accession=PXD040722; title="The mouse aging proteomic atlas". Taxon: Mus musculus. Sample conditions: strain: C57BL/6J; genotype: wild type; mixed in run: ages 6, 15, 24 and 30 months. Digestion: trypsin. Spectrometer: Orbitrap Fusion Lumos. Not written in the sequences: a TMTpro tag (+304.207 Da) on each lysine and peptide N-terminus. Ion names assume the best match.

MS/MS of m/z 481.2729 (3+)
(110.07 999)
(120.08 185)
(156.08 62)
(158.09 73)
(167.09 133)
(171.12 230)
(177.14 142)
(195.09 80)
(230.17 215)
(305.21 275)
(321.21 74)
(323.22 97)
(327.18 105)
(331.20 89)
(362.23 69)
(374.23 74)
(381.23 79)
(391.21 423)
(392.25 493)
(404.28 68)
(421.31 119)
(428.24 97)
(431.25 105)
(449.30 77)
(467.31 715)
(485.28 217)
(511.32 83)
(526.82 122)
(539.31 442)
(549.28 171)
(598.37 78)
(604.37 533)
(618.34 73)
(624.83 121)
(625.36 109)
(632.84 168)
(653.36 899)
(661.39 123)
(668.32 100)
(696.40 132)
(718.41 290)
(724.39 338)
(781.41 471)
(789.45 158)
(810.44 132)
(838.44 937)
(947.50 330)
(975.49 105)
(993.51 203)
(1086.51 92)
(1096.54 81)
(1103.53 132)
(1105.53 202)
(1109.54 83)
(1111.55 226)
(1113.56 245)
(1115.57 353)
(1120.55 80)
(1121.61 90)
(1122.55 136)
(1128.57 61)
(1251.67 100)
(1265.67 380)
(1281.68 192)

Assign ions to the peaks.
110.07 (imm. H), 838.44 (b(6)), 653.36 (b(3)), 604.37 (y(2)), 392.25 (b(1)), 781.41 (b(5)), 539.31 (b(2)), 724.39 (b(4)), 718.41 (y(4)), 305.21 (intact tag), 120.08 (imm. F), 789.45 (y(5)), 696.40 (a(4)), 810.44 (a(6)), 661.39 (y(3)), 625.36 (a(3)), 331.20 (y(3)++), 511.32 (a(2))

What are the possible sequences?
SFNAGGH[Oxidation]K [good, 90%]

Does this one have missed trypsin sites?
No.

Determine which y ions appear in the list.
y2, y3, y4 and y5.

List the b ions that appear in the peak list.
b1, b2, b3, b4, b5 and b6.

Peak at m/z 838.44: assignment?
Peak m/z 838.44 -> b(6): the first 6 residues (SFNAGG), charge 1+.